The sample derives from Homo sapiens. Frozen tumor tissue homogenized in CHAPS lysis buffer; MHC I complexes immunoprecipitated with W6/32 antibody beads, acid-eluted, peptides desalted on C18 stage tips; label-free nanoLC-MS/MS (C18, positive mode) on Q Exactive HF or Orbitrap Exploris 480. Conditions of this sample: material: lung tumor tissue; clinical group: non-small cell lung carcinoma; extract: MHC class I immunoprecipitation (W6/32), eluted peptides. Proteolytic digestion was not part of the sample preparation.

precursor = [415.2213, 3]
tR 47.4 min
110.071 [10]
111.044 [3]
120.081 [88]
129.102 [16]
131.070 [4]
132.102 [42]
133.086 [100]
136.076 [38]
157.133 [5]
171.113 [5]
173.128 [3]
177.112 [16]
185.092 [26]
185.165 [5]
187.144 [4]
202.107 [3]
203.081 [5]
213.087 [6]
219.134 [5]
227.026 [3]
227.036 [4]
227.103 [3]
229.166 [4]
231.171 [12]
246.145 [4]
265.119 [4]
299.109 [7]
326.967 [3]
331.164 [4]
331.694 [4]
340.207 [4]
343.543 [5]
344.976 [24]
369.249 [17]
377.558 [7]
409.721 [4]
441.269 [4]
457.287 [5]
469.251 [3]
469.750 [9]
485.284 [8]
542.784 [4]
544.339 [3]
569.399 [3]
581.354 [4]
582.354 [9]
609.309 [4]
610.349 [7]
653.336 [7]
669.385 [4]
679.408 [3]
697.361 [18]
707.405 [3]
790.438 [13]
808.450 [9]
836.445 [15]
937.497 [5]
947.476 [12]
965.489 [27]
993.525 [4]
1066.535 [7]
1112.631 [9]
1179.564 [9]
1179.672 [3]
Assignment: KRKMYEEFL
Assignment confidence: near certain
Formula: C57H90N14O15S; Calculated mass: 1242.6431 Da; Mass error: -0.8 ppm; Intensity explained: 35%; Bonds covered: 5 of 8; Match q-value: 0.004
Ions assigned:
120.081 → immonium F
132.102 → y1
136.076 → immonium Y
409.721 → b6-H2O²⁺
544.339 → b4
679.408 → a5
707.405 → b5
808.450 → a6
836.445 → b6
937.497 → a7
947.476 → b7-H2O
965.489 → b7